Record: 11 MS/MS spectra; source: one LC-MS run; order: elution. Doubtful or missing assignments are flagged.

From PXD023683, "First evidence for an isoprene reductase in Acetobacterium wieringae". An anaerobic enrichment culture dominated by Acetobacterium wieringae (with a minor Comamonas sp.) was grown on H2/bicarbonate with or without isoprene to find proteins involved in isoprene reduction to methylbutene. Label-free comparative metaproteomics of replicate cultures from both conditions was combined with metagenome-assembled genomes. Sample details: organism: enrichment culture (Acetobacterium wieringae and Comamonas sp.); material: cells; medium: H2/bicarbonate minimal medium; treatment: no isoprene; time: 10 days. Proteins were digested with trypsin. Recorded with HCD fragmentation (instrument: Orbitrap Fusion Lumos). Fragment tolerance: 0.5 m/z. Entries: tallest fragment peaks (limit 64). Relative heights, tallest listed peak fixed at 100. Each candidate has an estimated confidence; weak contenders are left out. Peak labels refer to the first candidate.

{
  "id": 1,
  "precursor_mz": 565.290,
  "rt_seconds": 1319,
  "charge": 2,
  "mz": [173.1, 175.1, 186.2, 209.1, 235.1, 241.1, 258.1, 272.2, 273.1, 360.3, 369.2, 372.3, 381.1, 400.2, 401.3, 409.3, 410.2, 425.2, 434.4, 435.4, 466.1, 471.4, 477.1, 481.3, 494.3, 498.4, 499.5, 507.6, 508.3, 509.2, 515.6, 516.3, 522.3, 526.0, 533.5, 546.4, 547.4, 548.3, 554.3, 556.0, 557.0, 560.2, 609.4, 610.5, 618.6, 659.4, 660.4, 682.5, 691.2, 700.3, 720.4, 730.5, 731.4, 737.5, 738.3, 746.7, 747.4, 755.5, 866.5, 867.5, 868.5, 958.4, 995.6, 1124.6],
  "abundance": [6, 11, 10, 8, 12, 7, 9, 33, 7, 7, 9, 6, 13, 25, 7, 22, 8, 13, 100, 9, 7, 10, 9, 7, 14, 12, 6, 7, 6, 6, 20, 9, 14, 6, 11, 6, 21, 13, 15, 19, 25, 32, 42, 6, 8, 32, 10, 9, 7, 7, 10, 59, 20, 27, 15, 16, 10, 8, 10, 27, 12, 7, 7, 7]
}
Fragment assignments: 175.1 [y1] | 235.1 [a2] | 372.3 [a3] | 400.2 [b3] | 401.3 [b3 isotope] | 434.4 [y8^2+] | 471.4 [b4] | 560.2 [y5] | 659.4 [y6] | 660.4 [y6 isotope] | 730.5 [y7] | 731.4 [y7 isotope] | 866.5 [b8-18] | 867.5 [y8] | 868.5 [y8 isotope]
Candidate: VYHAVNEAAR [0.90]
Formula: C49H76N16O15
Observed mass: 1128.565 Da
Residues the ladder does not order: V1-Y2, N6-A9

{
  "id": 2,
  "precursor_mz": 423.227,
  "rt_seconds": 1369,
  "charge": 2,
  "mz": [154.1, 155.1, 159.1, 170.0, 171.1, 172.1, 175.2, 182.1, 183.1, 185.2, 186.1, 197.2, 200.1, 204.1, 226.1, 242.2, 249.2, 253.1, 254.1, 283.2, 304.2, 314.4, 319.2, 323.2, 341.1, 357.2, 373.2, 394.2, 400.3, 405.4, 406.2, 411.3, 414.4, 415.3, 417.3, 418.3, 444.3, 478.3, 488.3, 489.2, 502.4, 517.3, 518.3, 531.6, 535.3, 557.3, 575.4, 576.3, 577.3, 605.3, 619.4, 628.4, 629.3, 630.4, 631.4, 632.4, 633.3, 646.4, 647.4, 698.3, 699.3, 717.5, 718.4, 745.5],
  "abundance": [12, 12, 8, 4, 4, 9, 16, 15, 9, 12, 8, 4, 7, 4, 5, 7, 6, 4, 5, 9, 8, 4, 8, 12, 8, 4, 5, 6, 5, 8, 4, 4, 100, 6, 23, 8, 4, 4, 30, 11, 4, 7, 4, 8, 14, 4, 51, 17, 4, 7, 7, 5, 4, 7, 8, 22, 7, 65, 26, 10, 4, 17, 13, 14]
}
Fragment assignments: 172.1 [a2] | 175.2 [y1] | 182.1 [b2-18] | 200.1 [b2] | 253.1 [b3-18] | 254.1 [b3-17] | 304.2 [y2] | 341.1 [b4-17] | 400.3 [y3-17] | 411.3 [b5-18] | 414.4 [precursor-18^2+] | 417.3 [y3] | 418.3 [y3 isotope] | 488.3 [y4] | 489.2 [y4 isotope] | 557.3 [y5-18] | 575.4 [y5] | 576.3 [y5 isotope] | 628.4 [y6-18] | 646.4 [y6] | 647.4 [y6 isotope] | 717.5 [y7]
Candidate: QAASALER [0.99]
Formula: C34H60N12O13
Observed mass: 844.439 Da
Residues the ladder does not order: none

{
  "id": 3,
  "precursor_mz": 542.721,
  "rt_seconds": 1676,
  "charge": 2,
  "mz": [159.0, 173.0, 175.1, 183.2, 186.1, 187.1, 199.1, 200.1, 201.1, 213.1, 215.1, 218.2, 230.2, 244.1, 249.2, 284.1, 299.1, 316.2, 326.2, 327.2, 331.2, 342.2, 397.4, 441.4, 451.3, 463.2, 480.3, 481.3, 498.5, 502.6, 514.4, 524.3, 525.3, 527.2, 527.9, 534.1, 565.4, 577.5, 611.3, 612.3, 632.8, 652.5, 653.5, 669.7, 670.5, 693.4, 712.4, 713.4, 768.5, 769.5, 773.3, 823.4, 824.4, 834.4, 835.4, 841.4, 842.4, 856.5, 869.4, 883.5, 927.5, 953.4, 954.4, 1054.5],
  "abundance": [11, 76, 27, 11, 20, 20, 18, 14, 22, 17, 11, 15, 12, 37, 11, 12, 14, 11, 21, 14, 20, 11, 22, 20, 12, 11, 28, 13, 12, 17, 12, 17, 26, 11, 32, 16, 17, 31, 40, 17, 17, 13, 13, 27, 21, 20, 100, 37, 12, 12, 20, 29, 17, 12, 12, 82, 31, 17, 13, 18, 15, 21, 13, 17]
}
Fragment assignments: no assignments
Candidate: no peptide assigned
Observed mass: 1083.427 Da

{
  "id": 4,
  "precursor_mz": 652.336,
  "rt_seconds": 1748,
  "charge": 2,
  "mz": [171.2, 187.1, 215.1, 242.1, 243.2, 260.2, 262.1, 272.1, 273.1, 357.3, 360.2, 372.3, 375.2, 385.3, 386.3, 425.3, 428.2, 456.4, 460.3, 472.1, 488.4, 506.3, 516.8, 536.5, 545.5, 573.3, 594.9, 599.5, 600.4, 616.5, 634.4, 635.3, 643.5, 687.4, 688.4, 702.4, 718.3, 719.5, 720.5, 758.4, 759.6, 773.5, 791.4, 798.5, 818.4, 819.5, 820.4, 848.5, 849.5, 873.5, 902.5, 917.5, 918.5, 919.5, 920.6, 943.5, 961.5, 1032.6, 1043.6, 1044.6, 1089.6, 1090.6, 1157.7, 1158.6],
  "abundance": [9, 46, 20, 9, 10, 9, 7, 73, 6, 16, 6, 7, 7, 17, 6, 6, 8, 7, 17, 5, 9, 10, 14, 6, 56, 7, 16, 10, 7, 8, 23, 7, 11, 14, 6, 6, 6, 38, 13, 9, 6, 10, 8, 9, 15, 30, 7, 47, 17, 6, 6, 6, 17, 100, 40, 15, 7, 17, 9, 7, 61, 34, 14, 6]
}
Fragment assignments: 187.1 [a2] | 215.1 [b2] | 262.1 [y2] | 272.1 [b3] | 357.3 [a4] | 360.2 [y6^2+] | 385.3 [b4] | 386.3 [b4 isotope] | 428.2 [a5] | 456.4 [b5] | 460.3 [y8^2+] | 488.4 [y4-18] | 506.3 [y4] | 516.8 [y9^2+] | 545.5 [y10^2+] | 594.9 [y11^2+] | 643.5 [precursor-18^2+] | 702.4 [y6-17] | 719.5 [y6] | 720.5 [y6 isotope] | 798.5 [b8] | 848.5 [y7] | 849.5 [y7 isotope] | 902.5 [y8-17] | 919.5 [y8] | 920.6 [y8 isotope] | 1032.6 [y9] | 1089.6 [y10] | 1090.6 [y10 isotope] | 1157.7 [b11] | 1158.6 [b11 isotope]
Candidate: DVGLAEGRPFDK [0.99]
Formula: C57H90N16O19
Observed mass: 1302.657 Da
Residues the ladder does not order: G7-R8, P9-F10

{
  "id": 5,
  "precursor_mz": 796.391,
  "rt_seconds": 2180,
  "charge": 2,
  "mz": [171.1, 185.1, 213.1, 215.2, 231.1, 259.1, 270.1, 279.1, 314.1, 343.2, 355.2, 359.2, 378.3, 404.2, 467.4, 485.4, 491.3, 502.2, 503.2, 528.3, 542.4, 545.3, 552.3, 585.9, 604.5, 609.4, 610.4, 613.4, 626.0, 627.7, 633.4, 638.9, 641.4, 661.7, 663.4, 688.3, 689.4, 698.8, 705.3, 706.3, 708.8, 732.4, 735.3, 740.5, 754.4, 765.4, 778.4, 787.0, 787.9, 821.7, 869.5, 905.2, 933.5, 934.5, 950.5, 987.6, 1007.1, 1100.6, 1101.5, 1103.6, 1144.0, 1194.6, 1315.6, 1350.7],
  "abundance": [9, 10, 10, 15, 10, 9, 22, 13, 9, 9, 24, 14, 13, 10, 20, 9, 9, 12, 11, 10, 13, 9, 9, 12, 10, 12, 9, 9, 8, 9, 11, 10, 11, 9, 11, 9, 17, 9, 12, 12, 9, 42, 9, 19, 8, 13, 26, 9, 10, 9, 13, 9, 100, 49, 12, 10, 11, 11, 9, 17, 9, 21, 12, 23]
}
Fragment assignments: 259.1 [b2-18] | 270.1 [y2-18] | 359.2 [y3] | 467.4 [y9^2+] | 528.3 [y5-17 or b5-18] | 545.3 [y5] | 552.3 [y11^2+] | 765.4 [y7] | 933.5 [y9] | 934.5 [y9 isotope] | 1100.6 [b11-18] | 1101.5 [b11-18 isotope] | 1103.6 [y11] | 1315.6 [y13]
Candidate: EFPDGIPAYGADALR [0.95]
Formula: C72H106N18O23
Observed mass: 1590.767 Da
Residues the ladder does not order: E1-F2, P3-D4, G5-I6, P7-A8, Y9-G10, A11-D12, A13-R15

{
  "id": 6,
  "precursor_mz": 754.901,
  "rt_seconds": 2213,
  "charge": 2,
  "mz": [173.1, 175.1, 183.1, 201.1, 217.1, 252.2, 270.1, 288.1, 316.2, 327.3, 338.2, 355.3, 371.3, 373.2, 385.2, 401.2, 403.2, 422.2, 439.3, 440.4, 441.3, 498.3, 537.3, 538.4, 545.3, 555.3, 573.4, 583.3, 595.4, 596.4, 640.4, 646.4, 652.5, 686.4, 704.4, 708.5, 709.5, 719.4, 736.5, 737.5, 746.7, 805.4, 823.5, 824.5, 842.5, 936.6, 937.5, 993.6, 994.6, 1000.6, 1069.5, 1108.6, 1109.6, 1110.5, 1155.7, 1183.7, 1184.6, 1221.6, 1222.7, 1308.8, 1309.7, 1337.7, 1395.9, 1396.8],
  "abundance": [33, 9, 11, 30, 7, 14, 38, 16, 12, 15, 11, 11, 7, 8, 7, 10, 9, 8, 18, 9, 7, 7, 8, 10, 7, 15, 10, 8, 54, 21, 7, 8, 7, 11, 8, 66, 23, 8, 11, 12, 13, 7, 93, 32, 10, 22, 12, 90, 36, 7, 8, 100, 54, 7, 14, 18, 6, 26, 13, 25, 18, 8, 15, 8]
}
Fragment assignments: 173.1 [a2] | 175.1 [y1] | 183.1 [b2-18] | 201.1 [b2] | 270.1 [b3-18 or y2-18] | 288.1 [b3 or y2] | 373.2 [a4] | 401.2 [b4] | 498.3 [b5-18] | 555.3 [y10^2+] | 652.5 [y6] | 993.6 [y9] | 994.6 [y9 isotope] | 1108.6 [y10] | 1109.6 [y10 isotope] | 1221.6 [y11 or b12] | 1308.8 [y12] | 1309.7 [y12 isotope]
Candidate: SLSLDDLLSGGYLR [0.85]
Formula: C66H109N17O23
Observed mass: 1507.787 Da
Residues the ladder does not order: S1-L2, S3-L4, D6-L8, S9-L13

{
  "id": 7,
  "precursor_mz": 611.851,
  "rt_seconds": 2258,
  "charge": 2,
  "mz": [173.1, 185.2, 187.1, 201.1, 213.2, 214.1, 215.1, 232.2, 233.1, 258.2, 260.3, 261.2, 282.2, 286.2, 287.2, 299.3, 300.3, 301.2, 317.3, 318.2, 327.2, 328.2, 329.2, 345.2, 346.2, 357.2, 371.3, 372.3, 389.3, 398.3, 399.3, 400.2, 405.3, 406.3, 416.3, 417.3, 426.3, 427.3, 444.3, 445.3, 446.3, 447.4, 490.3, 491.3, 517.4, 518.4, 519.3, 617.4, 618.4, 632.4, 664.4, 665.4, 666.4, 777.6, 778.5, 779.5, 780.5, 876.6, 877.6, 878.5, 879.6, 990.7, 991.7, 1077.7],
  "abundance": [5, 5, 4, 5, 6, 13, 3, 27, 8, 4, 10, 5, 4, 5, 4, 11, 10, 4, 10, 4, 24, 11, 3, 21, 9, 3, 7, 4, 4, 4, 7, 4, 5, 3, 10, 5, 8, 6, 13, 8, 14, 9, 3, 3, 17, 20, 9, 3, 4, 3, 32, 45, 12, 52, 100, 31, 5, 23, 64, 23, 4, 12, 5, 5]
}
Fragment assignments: no assignments
Candidate: unknown
Observed mass: 1221.687 Da

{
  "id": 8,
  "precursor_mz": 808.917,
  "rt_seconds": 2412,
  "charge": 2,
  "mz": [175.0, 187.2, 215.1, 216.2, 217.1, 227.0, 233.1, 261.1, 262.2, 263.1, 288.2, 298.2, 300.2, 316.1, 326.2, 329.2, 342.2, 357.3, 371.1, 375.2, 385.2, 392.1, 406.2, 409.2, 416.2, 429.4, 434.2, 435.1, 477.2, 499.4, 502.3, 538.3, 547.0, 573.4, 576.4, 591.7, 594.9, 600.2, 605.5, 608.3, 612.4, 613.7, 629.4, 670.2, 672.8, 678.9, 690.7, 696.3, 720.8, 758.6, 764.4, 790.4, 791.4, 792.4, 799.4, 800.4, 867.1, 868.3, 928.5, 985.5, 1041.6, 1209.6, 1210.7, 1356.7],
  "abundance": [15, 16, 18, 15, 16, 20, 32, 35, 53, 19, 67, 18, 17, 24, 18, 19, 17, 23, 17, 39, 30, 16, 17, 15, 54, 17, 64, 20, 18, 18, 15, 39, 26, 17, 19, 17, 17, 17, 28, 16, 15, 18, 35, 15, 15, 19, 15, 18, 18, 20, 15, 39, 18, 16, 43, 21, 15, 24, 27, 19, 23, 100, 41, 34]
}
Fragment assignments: 175.0 [y1] | 233.1 [a2] | 261.1 [b2] | 288.2 [y2] | 385.2 [y3-18] | 477.2 [a4] | 576.4 [b5] | 605.5 [y11^2+] | 612.4 [y5-17] | 629.4 [y5] | 678.9 [y12^2+] | 799.4 [y7] | 928.5 [y8] | 1041.6 [y9] | 1209.6 [y11] | 1210.7 [y11 isotope] | 1356.7 [y12]
Candidate: YPFPALEGLPEDIR [0.90]
Formula: C76H113N17O22
Observed mass: 1615.819 Da
Residues the ladder does not order: Y1-P2, P4-A5, G8-L9, P10-D12

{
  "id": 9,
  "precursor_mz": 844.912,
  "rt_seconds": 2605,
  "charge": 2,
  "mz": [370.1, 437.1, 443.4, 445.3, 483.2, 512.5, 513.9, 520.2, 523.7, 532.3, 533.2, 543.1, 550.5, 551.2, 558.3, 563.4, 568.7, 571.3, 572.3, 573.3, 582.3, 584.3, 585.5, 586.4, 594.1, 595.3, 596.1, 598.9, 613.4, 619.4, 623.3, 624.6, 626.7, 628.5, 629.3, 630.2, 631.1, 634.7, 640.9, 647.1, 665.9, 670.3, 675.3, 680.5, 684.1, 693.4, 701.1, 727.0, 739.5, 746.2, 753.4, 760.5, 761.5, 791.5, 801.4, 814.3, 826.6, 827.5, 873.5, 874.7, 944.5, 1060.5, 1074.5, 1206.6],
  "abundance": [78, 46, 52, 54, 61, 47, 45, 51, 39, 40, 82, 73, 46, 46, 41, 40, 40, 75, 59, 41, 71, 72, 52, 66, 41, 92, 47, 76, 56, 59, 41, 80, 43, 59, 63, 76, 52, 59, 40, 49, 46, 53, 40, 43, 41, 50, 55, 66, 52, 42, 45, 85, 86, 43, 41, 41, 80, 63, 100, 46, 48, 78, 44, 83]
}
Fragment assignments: no assignments
Candidate: no peptide assigned
Observed mass: 1687.809 Da

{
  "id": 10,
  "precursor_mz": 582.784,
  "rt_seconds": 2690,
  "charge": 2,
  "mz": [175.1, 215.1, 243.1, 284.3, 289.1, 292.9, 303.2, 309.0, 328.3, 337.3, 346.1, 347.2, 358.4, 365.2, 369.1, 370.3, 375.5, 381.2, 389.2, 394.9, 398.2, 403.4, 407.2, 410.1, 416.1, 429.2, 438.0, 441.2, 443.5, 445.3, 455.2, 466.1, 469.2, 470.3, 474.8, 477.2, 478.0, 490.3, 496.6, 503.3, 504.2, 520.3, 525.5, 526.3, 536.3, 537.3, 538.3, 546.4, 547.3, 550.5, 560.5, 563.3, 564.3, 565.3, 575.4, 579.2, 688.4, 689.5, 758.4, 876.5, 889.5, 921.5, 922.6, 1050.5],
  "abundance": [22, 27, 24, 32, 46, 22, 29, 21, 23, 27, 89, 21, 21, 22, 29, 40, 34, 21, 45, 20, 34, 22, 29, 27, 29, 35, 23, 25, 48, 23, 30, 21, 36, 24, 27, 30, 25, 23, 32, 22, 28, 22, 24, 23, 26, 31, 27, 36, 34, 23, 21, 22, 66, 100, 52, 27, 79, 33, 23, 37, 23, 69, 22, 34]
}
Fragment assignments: no assignments
Candidate: no peptide assigned
Observed mass: 1163.553 Da

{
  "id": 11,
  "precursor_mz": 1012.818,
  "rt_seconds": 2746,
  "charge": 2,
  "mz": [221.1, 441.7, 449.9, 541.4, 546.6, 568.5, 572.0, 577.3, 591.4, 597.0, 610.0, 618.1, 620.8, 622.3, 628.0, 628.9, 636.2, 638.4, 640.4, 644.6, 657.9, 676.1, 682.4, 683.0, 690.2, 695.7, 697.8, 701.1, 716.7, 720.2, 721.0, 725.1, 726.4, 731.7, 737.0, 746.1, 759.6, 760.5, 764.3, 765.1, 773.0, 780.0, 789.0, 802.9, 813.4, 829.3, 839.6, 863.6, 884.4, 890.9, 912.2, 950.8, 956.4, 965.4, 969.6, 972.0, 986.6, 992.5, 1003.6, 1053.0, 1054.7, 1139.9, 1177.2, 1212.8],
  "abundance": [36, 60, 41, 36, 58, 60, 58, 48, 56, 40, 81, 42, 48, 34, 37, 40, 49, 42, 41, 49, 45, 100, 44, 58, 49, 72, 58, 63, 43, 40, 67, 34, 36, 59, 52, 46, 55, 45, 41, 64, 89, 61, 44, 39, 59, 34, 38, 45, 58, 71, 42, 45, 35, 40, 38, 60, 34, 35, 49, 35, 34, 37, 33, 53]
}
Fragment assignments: no assignments
Candidate: no reliable match
Observed mass: 2023.621 Da